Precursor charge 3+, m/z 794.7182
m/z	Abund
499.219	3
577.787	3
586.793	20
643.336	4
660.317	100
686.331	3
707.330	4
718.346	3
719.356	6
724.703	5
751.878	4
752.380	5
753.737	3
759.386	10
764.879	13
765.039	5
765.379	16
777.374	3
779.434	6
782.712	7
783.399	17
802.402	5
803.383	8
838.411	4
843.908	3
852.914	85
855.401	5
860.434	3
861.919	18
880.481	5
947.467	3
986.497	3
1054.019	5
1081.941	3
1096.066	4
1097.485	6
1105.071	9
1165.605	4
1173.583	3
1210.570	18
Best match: LYTEEAFDQLPQSTVPEMQR
P(correct): 0.90
Mods: none
Taxon: Mus musculus
Precursor neutral mass: 2381.133 Da
Residues the ladder does not order: L1-A6, D8-Q9, P11-Q12, P16-R20
Fragment assignments:
y10-H2O^2: 577.787
y10^2: 586.793
y11^2: 643.336
y5: 660.317
b6: 707.330
y6: 759.386
y13^2: 764.879
y13^2 isotope: 765.379
y14^2: 838.411
y7: 860.434
y8: 947.467
b9: 1097.485
b10: 1210.570

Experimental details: Biological source: Mus musculus. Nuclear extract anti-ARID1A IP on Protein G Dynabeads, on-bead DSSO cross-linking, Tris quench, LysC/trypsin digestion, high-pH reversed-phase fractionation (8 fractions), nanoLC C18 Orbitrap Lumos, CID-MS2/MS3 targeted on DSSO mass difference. Sample conditions: strain: mouse embryonic stem cells; material: nuclear extract; treatment: DSSO cross-linking; extract: anti-ARID1A immunoprecipitation, high-pH reversed-phase fractionated. Protease: trypsin. Data were collected with CID fragmentation on Orbitrap Fusion Lumos.